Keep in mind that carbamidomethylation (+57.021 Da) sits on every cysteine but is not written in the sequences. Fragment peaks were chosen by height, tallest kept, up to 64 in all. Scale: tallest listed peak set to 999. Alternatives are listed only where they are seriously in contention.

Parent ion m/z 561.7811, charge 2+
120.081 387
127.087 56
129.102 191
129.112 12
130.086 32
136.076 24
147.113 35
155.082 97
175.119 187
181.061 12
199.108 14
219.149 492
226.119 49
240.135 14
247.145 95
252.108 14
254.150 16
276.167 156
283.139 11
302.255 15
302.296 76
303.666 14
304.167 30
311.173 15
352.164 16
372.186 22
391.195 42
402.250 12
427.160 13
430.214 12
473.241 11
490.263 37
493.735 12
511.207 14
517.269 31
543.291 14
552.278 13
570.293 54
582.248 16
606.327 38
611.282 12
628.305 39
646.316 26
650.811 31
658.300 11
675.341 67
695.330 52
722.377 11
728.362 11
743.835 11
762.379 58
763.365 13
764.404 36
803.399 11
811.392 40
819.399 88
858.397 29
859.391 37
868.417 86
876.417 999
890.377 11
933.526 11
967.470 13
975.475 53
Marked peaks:
175.12 y1 +R
391.20 y3 +SE
490.26 y4 +V
675.34 y6 +GQ
762.38 y7 +S
876.42 y9 +GG
975.48 y10 +V
247.15 b2 +FV
304.17 b3 +G
819.40 b9
473.24 y4-NH3
858.40 y9-H2O
859.39 y9-NH3
430.21 b5-H2O
219.15 a2
276.17 a3
372.19 int SGQV
120.08 imm. F
129.11 imm. R
Potential peptides:
1) FVGGSGQVSER	99%
PTMs: none
Molecular formula: C47H75N15O17
Error: +1.0 ppm
Share of listed intensity explained: 68%
Backbone bonds with an ion: 9 of 10
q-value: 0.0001

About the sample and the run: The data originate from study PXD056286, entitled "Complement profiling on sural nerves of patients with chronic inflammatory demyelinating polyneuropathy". The specimen is from Homo sapiens. Sample conditions: material: sural nerve. Protein cleavage by trypsin. Mass spectrometer: Q Exactive HF. Fragmentation method: HCD.